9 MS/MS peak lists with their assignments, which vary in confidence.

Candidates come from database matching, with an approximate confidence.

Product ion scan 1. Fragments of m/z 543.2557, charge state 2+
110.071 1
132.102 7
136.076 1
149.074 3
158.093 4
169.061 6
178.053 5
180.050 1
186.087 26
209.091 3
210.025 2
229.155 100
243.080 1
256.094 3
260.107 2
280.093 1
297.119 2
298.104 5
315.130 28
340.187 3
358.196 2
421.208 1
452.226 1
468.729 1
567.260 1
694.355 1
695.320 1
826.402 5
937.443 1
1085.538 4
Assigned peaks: 826.402: y8 | 260.107: b2 +MQ | 937.443: y9-NH3 | 468.729: y9-H2O++ | 243.080: b2-NH3 | 110.071: imm. H
Best hit: MQGSLEAHVN (confidence 60%)

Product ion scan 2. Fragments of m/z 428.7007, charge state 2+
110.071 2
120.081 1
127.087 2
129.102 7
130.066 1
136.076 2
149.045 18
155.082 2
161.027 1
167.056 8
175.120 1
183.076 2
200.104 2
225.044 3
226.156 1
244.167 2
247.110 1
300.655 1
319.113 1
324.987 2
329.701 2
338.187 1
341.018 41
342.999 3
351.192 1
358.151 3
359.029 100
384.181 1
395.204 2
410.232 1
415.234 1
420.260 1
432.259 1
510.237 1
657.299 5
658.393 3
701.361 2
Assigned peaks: 175.120: y1 +R | 395.204: y3 +YG | 510.237: y4 +D | 657.299: y5 +F | 200.104: b2 +AQ | 247.110: y4-NH3++ | 384.181: y6-H2O++ | 183.076: b2-NH3 | 120.081: imm. F | 136.076: imm. Y
Best hit: AQFDYGR (confidence 65%)

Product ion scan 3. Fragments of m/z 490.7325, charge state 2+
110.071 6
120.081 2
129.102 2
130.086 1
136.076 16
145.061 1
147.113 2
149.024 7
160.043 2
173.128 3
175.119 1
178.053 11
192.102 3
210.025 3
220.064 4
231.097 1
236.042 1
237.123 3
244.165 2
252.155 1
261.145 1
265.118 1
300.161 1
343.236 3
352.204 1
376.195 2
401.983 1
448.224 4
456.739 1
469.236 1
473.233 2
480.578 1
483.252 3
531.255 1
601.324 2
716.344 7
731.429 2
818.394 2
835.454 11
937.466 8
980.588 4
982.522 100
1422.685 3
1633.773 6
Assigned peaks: 147.113: y1 +K | 343.236: y3 +PV | 601.324: y5 +EE | 716.344: y6 +D | 265.118: b2 +YT | 129.102: y1-H2O | 130.086: y1-NH3 | 237.123: a2 | 136.076: imm. Y
Best hit: YTDEEPVK (confidence 65%)

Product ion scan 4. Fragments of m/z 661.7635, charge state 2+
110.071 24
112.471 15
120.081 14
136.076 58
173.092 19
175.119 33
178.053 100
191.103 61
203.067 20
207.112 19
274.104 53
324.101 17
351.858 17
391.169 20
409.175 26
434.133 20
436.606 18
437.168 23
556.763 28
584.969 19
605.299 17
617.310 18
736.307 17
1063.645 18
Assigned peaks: 191.103: y2 +TA | 203.067: b2 +SD | 274.104: b3 +A | 437.168: b4 +Y | 173.092: y2-H2O | 409.175: a4 | 434.133: C(+57.02)TGD internal | 136.076: imm. Y
Best hit: SDAYYC(+57.02)TGDVTA (confidence 85%)

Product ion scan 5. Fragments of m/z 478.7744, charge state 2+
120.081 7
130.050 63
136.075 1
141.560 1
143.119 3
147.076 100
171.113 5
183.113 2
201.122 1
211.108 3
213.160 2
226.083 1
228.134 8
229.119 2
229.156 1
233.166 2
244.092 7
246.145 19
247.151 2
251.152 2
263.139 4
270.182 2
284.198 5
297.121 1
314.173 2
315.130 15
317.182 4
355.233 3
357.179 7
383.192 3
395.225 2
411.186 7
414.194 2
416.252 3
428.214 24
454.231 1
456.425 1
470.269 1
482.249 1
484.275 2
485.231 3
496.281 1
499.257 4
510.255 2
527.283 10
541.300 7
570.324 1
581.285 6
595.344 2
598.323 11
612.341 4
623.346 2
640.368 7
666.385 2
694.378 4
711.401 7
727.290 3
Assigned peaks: 147.076: y1 +Q | 246.145: y2 +V | 317.182: y3 +A | 416.252: y4 +V | 228.134: b2 +IN | 357.179: b3 +E | 428.214: b4 +A | 541.300: b5 +I | 640.368: b6 +V | 711.401: b7 +A | 130.050: y1-NH3 | 229.119: y2-NH3 | 211.108: b2-NH3 | 411.186: b4-NH3 | 623.346: b6-NH3 | 694.378: b7-NH3 | 143.119: VA-CO internal | 171.113: VA internal | 213.160: IV internal | 226.083: NE-H2O internal | 244.092: NE internal | 270.182: VAV internal | 284.198: AIV internal | 297.121: NEA-H2O internal | 314.173: EAI internal | 315.130: NEA internal | 355.233: AIVA internal
Best hit: INEAIVAVQ (confidence 99%)

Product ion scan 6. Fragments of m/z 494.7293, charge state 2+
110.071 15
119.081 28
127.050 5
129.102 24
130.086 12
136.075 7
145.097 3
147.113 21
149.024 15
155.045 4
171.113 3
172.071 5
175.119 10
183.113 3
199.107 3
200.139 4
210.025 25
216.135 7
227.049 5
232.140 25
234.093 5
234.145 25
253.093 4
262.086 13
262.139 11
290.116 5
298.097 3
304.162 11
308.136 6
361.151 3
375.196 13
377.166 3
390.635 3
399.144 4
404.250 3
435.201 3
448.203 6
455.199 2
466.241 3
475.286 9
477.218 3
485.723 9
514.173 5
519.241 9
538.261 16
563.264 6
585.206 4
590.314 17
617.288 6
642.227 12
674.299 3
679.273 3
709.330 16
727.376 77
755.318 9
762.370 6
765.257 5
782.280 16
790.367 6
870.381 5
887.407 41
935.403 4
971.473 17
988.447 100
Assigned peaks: 147.113: y1 +K | 234.145: y2 +S | 404.250: y4 +GI | 475.286: y5 +A | 590.314: y6 +D | 727.376: y7 +H | 887.407: y8 +C(+57.02) | 262.086: b2 +TC(+57.02) | 399.144: b3 +H | 514.173: b4 +D | 585.206: b5 +A | 642.227: b6 +G | 755.318: b7 +I | 129.102: y1-H2O | 130.086: y1-NH3 | 216.135: y2-H2O | 870.381: y8-NH3 | 435.201: y8-H2O++ | 234.093: a2 | 485.723: p-H2O++ | 988.447: p | 110.071: imm. H
Best hit: TC(+57.02)HDAGISK (confidence 99%)

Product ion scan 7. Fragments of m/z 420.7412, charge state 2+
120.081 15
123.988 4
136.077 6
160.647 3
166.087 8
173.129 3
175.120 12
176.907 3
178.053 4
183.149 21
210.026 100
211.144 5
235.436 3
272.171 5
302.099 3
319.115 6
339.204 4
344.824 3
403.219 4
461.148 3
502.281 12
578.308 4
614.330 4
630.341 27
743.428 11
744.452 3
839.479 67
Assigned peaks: 175.120: y1 +R | 272.171: y2 +P | 502.281: y4 +MV | 630.341: y5 +Q | 743.428: y6 +L | 211.144: b2 +PL | 339.204: b3 +Q | 183.149: a2
Best hit: PLQMVPR (confidence 90%); or PLMLNPR (confidence 5%)

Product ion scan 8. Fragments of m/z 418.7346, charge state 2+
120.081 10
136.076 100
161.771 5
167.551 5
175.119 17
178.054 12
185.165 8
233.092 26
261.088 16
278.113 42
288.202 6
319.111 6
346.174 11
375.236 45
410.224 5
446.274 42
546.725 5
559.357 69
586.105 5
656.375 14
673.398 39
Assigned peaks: 175.119: y1 +R | 288.202: y2 +L | 375.236: y3 +S | 446.274: y4 +A | 559.357: y5 +L | 673.398: y6 +N | 278.113: b2 +YN | 656.375: y6-NH3 | 261.088: b2-NH3 | 410.224: p-NH3++ | 136.076: imm. Y
Best hit: YNLASLR (confidence 99%)

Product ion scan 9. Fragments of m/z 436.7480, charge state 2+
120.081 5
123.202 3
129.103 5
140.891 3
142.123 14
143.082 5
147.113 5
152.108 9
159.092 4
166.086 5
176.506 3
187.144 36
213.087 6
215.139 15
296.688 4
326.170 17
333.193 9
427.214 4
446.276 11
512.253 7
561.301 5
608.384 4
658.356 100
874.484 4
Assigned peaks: 147.113: y1 +K | 333.193: y2 +W | 446.276: y3 +L | 561.301: y4 +D | 658.356: y5 +P | 215.139: b2 +LT | 427.214: b4 +PD | 129.103: y1-H2O | 187.144: a2 | 213.087: PD internal | 326.170: PDL internal | 512.253: PDLW internal | 159.092: imm. W
Best hit: LTPDLWK (confidence 99%)

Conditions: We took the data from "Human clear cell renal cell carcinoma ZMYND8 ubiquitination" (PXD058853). The analysed material came from Homo sapiens. The study asks how the ubiquitin ligase adaptor SPOP modifies ZMYND8 in clear cell renal cell carcinoma and drives mTOR inhibitor resistance. For this dataset, tagged ZMYND8 was co-expressed with ubiquitin and SPOP in 293T cells and immunopurified (anti-HA or anti-Flag) to map ubiquitination sites. 293T cells expressing HA- or Flag-tagged ZMYND8, ubiquitin and SPOP; anti-HA/anti-Flag agarose pull-down, SDS elution, trypsin digestion; EASY-nLC 1200 reversed-phase nanoLC, Orbitrap Exploris 480, HCD MS/MS, data-dependent acquisition. Enzyme: trypsin. Where isotope peaks gave a fragment's charge, it was converted to its singly charged m/z.